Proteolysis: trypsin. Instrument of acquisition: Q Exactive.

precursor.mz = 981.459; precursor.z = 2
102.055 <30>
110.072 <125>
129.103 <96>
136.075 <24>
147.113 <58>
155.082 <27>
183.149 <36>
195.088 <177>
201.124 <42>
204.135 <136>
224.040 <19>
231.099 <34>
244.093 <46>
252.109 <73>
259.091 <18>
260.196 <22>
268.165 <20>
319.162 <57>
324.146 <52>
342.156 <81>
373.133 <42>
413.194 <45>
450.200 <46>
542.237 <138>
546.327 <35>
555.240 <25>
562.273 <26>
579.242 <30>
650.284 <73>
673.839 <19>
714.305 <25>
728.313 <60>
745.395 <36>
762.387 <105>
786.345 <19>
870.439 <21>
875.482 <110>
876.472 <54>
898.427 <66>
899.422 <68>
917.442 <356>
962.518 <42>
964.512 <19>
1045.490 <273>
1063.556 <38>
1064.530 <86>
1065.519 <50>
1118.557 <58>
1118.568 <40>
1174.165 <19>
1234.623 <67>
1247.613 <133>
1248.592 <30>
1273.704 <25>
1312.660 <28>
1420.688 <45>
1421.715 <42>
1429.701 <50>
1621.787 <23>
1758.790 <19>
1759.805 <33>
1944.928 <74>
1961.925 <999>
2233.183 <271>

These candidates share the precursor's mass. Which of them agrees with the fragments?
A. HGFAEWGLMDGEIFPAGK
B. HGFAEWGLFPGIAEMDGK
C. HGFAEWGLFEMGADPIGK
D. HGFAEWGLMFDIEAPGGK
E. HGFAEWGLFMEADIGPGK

Option B. Matched b and y ions: 11 for A, 18 for B, 13 for C, 11 for D and 13 for E.

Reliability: 90%
Identified fragments:
imm(E)	102.06
imm(H)	110.07
y1-H2O	129.10
y1	147.11
b2	195.09
y2	204.14
int(PGI)	268.17
y3	319.16
b3-H2O	324.15
b3	342.16
b4	413.19
y4	450.20
b5	542.24
y5	579.24
y6	650.28
b6	728.31
b8	898.43
y9-H2O	899.42
y9	917.44
b9	1045.49
y12	1234.62
b12	1312.66
y13	1420.69
b16	1758.79
b16 M+1	1759.81
p	1961.93